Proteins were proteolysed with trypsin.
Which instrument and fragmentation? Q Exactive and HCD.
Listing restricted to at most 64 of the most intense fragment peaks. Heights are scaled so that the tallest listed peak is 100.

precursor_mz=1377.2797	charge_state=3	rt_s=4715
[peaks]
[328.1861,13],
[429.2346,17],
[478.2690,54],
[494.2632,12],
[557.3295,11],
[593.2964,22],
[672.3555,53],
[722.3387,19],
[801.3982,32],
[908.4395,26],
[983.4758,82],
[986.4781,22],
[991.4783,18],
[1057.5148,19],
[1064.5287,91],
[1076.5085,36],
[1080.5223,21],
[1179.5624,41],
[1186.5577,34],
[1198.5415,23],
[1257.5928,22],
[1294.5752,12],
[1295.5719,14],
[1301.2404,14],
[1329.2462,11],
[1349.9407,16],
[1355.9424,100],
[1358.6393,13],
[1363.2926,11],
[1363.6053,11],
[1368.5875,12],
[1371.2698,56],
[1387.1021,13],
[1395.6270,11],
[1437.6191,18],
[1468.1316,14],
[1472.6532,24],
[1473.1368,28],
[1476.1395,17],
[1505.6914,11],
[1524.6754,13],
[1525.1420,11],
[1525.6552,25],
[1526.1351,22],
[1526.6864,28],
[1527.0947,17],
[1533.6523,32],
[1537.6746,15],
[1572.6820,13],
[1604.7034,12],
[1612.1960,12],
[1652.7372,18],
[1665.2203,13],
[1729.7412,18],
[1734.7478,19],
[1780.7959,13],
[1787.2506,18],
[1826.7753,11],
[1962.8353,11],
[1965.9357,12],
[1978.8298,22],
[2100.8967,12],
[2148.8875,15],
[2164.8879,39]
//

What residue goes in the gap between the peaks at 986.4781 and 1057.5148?
Subtraction gives 71.0367, which matches the residue mass of alanine (A) (71.0371).

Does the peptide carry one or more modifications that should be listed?
Yes. Modification list: oxidation on M15.

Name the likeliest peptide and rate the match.
VEVTKDEGQAEATNM(ox)DEDADGKKEQTDDGVSVEDTVMK
Est. probability: 99%

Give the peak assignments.
- b_3, 328.1861
- b_4, 429.2346
- y_4, 478.2690
- b_5, 557.3295
- y_5, 593.2964
- b_6, 672.3555
- y_6, 722.3387
- b_7, 801.3982
- y_8, 908.4395
- y_18^2, 983.4758
- b_9, 986.4781
- b_10, 1057.5148
- y_10, 1064.5287
- y_20^2, 1076.5085
- y_11, 1179.5624
- b_11, 1186.5577
- y_22^2, 1198.5415
- b_12, 1257.5928
- y_12, 1294.5752
- y_12 13C, 1295.5719
- y_36^3, 1301.2404
- precursor-CH4SO^3, 1355.9424
- b_13, 1358.6393
- precursor-H2O^3, 1371.2698
- y_13, 1395.6270
- b_27^2, 1476.1395
- y_14-H2O, 1505.6914
- b_28-NH3^2, 1525.1420
- b_28-NH3^2 13C, 1525.6552
- b_28^2, 1533.6523
- y_29^2, 1572.6820
- y_15, 1652.7372
- y_31^2, 1665.2203
- y_32^2, 1729.7412
- b_16, 1734.7478
- y_33^2, 1787.2506
- b_34^2, 1826.7753
- y_18, 1965.9357
- b_18, 1978.8298
- b_20, 2164.8879